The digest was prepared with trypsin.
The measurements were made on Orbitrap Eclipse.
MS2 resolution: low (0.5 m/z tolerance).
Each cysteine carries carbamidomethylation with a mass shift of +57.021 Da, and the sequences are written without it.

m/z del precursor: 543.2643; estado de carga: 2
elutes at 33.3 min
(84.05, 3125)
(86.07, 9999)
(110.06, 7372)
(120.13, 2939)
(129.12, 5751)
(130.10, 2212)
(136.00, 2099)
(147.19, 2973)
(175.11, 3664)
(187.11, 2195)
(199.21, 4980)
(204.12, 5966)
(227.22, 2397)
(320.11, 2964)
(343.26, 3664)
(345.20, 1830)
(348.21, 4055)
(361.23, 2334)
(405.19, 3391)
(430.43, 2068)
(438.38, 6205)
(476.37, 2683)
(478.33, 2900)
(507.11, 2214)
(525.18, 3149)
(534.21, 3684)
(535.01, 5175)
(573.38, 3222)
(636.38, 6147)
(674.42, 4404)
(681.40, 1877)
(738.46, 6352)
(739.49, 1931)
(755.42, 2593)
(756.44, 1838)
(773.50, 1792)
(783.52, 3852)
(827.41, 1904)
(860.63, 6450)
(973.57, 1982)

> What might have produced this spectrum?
{"MTDKCFRK": 0.95}

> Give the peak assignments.
m/z 738.46: y5
m/z 636.38: b5
m/z 129.12: y1-H2O
m/z 348.21: b3
m/z 783.52: b6
m/z 534.21: p-H2O++
m/z 147.19: y1
m/z 320.11: a3
m/z 120.13: imm F
m/z 476.37: b4
m/z 755.42: a6
m/z 739.49: y5 isotope

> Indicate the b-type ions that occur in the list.
b3, b4, b5 and b6.